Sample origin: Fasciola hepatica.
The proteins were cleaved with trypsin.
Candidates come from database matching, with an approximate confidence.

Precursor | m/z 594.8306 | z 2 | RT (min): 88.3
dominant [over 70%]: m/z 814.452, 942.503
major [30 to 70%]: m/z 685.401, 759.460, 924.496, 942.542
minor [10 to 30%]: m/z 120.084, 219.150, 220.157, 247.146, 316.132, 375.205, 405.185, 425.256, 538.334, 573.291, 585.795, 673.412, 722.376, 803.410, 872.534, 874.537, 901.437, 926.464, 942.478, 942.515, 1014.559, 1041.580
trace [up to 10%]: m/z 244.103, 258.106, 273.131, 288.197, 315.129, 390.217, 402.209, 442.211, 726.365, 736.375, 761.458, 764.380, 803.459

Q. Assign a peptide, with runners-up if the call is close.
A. FVQEFLHLR (0.98)

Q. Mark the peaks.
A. 219.150: a2 | 247.146: b2 | 375.205: b3 | 425.256: y3 | 814.452: y6 | 924.496: y7-H2O | 942.515: y7 | 1014.559: b8 | 1041.580: y8

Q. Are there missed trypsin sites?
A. Zero.

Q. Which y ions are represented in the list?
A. y3, y6, y7 and y8.

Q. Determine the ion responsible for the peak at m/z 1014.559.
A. mz=1014.559; ion=b8; description=the first 8 residues (FVQEFLHL), charge 1+